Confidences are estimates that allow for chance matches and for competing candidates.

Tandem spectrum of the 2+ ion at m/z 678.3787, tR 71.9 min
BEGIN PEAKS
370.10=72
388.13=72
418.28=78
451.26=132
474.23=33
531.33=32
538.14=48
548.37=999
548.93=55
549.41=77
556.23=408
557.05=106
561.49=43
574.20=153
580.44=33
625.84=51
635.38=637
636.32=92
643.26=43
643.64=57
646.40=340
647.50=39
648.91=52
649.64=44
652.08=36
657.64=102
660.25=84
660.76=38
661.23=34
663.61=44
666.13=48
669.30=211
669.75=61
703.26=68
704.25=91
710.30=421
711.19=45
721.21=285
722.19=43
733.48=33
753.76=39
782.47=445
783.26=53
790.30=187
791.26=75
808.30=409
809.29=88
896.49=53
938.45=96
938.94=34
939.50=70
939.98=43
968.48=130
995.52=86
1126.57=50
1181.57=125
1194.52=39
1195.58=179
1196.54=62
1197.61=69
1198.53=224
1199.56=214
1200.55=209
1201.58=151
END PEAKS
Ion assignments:
mz,ion
710.30,y(6)
808.30,y(7)-NH3
646.40,b(3)
669.30,prec-H2O^2
1181.57,b(8)
938.45,y(8)
809.29,y(7)-NH3 M+1
995.52,b(6)
418.28,b(1)
896.49,b(5)
711.19,y(6) M+1
647.50,b(3) M+1
733.48,b(4)
531.33,b(2)
Call: (+304.21)-LLDSYVGER - 99%
Elemental formula: C54[13C]7H99N13[15N]2O19
Monoisotopic mass: 1354.7417 Da
Error: +0.8 ppm
Matched intensity: 24%
Backbone bonds with an ion: 7 of 8
Protein: N-acetylglutamate synthase (KY5_4485, A0A291QDG5)
Position in protein: 32-40
Protein's organism: Streptomyces formicae
Stretches of unproven order: G7-E8

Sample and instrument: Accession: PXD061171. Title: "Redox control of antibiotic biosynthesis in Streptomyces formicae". Organism(s): Streptomyces formicae. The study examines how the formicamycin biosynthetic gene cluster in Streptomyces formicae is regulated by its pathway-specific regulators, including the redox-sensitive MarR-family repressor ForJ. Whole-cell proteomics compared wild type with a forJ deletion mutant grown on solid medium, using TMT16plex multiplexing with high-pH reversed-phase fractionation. Conditions of this sample: material: whole-cell biomass; medium: SFM agar; time: 5 days growth. Protein cleavage by trypsin. Precursors were fragmented using CID; instrument: Orbitrap Eclipse. MS2 resolution: low (0.5 m/z tolerance).